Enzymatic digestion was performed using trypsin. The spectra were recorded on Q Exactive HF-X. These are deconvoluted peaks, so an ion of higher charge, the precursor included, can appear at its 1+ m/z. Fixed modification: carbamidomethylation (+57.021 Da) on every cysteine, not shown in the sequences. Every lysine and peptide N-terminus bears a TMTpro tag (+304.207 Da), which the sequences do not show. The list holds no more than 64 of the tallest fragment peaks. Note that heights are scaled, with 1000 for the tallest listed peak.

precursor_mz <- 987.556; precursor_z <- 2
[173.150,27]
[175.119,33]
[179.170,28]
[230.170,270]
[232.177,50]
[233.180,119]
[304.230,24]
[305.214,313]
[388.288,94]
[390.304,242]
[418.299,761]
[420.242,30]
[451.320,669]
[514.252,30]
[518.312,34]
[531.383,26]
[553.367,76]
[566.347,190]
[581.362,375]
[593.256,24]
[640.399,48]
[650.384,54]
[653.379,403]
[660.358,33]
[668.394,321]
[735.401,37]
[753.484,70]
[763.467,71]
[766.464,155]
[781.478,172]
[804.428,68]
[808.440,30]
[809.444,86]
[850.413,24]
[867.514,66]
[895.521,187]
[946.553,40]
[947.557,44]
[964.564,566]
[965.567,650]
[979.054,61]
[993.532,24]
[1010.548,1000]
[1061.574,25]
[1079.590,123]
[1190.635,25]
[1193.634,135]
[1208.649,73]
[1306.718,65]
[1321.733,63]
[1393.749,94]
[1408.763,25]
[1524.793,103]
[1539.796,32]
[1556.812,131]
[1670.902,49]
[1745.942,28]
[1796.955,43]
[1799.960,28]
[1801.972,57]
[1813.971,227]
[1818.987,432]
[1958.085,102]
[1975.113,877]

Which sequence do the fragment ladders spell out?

Neutral mass 1973.097 Da (precursor m/z 987.556, 2+).

The y-ion series, read from the C-terminus, with a start of 19.018 (water plus a proton):
y1 451.320: +432.302 = K(+304.21)
y2 566.347: +115.027 = D
y3 653.379: +87.032 = S
y4 766.464: +113.085 = L/I
y5 867.514: +101.050 = T
y6 964.564: +97.050 = P
y7 1079.590: +115.026 = D
y8 1193.634: +114.044 = N
y9 1306.718: +113.084 = L/I
y10 1393.749: +87.031 = S
y11 1556.812: +163.063 = Y
Difference between MH+ and the last y ion: 417.29 = L/I with the terminal +304.21

b series from the N-terminal end, starting value H+ (1.007):
b1 418.299: +417.292 = L/I with the terminal +304.21
b2 581.362: +163.063 = Y
b3 668.394: +87.032 = S
b4 781.478: +113.084 = L/I
b5 895.521: +114.043 = N
b6 1010.548: +115.027 = D
b8 1208.649: +198.101 = a mass that would fit P + T
b9 1321.733: +113.084 = L/I
b10 1408.763: +87.030 = S
Going from the last b ion to the whole peptide (MH+ minus water): 547.33 = a mass that would fit D + K(+304.21)

The match is the peptide LYSLNDPTLSDK. Its calculated mass is 1973.097 Da. Caveat: nothing in these steps tells L from I.

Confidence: 99%
Peaks accounted for:
305.214 → whole tag
390.304 → a1
418.299 → b1
451.320 → y1
514.252 → int. PTLSD
553.367 → a2
566.347 → y2
581.362 → b2
640.399 → a3
650.384 → b3-H2O
653.379 → y3
668.394 → b3
753.484 → a4
763.467 → b4-H2O
766.464 → y4
781.478 → b4
867.514 → y5
895.521 → b5
946.553 → y6-H2O
947.557 → y6-H2O isotope
964.564 → y6
965.567 → y6 isotope
1010.548 → b6
1061.574 → y7-H2O
1079.590 → y7
1190.635 → b8-H2O
1193.634 → y8
1208.649 → b8
1306.718 → y9
1321.733 → b9
1393.749 → y10
1408.763 → b10
1539.796 → y11-NH3
1556.812 → y11